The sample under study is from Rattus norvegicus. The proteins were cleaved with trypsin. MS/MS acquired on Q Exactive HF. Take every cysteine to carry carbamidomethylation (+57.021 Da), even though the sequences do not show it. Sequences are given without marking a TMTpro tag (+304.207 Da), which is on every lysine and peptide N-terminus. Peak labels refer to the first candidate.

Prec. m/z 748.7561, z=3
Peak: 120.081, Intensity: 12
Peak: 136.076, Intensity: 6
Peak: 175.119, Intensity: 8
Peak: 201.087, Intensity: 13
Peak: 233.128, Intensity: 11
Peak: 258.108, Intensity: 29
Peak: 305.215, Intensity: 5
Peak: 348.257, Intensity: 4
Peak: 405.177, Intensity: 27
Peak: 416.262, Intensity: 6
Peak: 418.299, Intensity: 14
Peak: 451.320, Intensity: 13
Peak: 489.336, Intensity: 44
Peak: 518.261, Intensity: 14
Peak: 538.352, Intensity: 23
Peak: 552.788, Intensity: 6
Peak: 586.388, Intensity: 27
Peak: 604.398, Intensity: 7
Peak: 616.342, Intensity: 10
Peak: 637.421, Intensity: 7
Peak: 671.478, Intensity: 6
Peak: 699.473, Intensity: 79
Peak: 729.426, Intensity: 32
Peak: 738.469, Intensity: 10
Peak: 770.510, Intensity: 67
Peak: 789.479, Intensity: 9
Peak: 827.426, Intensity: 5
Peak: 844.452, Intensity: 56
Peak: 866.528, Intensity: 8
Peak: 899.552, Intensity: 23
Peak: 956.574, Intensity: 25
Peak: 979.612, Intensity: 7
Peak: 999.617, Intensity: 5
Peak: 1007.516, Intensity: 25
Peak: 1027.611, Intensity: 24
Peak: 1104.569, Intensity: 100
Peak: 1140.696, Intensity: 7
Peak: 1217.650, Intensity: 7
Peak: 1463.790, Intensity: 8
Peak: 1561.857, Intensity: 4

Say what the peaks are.
1104.569: y9+, 699.473: b4+, 770.510: b5+, 844.452: y7+, 489.336: b2+, 729.426: y6+, 258.108: int(AEG), 586.388: b3+, 956.574: b7+, 1007.516: y8+, 1027.611: b8+, 899.552: b6+, 418.299: b1+, 201.087: int(AE), 616.342: y5+, 175.119: y1+, 1140.696: b9+, 1217.650: y10+, 416.262: y3+, 671.478: a4+, 136.076: Imm-Y, 552.788: y9++, 305.215: cleaved tag, 999.617: a8+, 827.426: y7-NH3+

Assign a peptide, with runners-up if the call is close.
IAPLAEGALPYN[Deamidated]LAELQR
Assignment confidence: confident
Other candidates: none close